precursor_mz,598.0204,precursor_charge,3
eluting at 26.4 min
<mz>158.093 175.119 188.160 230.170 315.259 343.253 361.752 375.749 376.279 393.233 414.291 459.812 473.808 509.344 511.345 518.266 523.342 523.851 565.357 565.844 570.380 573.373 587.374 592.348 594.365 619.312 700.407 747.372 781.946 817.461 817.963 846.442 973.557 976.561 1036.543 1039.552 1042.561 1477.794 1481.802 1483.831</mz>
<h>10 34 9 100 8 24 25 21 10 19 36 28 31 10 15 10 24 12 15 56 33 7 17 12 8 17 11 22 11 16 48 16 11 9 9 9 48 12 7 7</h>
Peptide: (+229.16)-YK(+229.16)PVVQTTGNAR, almost certain
PTMs: a TMT 6/10/11-plex tag on the N-terminus and a TMT 6/10/11-plex tag on K2 | Formula: C74[13C]8H136N20[15N]2O22 | Calculated mass: 1791.0409 Da | Error: -0.8 ppm | Intensity explained: 47% | Bond coverage: 7 of 11 | Organism: Homo sapiens | Measured neutral mass: 1791.039 Da | Stretches of unproven order: P3-V4, T8-A11
Fragment annotation:
158.093 → y1-NH3
175.119 → y1
230.170 → intact tag
375.749 → b2(2+)
393.233 → b1
473.808 → b4(2+)
518.266 → y5
523.342 → b5(2+)
587.374 → b6(2+)
592.348 → precursor-NH3(3+)
619.312 → y6
700.407 → y11(2+)
747.372 → y7
846.442 → y8
1042.561 → y10

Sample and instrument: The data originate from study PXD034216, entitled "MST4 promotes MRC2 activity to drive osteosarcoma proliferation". The sample was prepared from Homo sapiens. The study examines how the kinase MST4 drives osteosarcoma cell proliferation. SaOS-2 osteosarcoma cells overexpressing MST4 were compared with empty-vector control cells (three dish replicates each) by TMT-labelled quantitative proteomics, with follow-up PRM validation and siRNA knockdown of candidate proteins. Recorded for this sample: strain: SaOS-2; material: osteosarcoma cells; tmt mix: MST4 overexpression and empty vector control, three replicates each. The peptides come from proteins digested with trypsin. These are HCD spectra acquired on Orbitrap Fusion.